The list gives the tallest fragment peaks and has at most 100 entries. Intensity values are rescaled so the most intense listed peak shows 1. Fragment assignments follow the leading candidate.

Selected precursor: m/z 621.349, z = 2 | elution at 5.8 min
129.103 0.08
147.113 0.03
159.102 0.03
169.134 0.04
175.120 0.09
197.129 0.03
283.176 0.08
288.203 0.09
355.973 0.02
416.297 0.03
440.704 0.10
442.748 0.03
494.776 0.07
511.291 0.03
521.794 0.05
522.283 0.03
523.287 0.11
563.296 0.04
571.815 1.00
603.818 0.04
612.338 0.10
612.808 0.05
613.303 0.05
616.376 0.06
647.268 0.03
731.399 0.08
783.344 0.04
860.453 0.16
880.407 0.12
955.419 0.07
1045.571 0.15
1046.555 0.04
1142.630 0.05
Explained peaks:
| m/z | ion |
|---|---|
| 175.120 | y1 +R |
| 416.297 | y3 +LK |
| 616.376 | y5 +AE |
| 731.399 | y6 +D |
| 860.453 | y7 +E |
| 494.776 | y8^2+ +K |
| 1045.571 | y9 +G |
| 523.287 | y9^2+ |
| 1142.630 | y10 +P |
| 571.815 | y10^2+ |
| 197.129 | b2 +VP |
| 511.291 | b5 +GKE |
| 563.296 | y10-NH3^2+ |
| 169.134 | a2 |
| 612.338 | precursor-H2O^2+ |
| 283.176 | internal-PGK |
Putative IDs:
- VPGKEDAELKR - 99%
Elemental formula: C53H92N16O18
Intensity explained: 70%
Backbone bonds with an ion: 8 of 10
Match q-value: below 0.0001
Protein: Glutaredoxin-related protein (DEACI_1336, A0A8S0W7Q1)
Measured neutral mass: 1240.683 Da

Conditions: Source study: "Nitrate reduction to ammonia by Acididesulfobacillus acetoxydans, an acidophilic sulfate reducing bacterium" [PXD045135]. The sample material stems from Acididesulfobacillus acetoxydans. Conditions of this sample: strain: DSM 29876; material: cells; medium: anoxic basal medium with glycerol and yeast extract; time: mid-exponential phase; treatment: nitrate as electron acceptor (20 mM nitrate). Proteins were subjected to digestion with trypsin. The mass spectrometer used was Orbitrap Exploris 480, with HCD as the fragmentation method.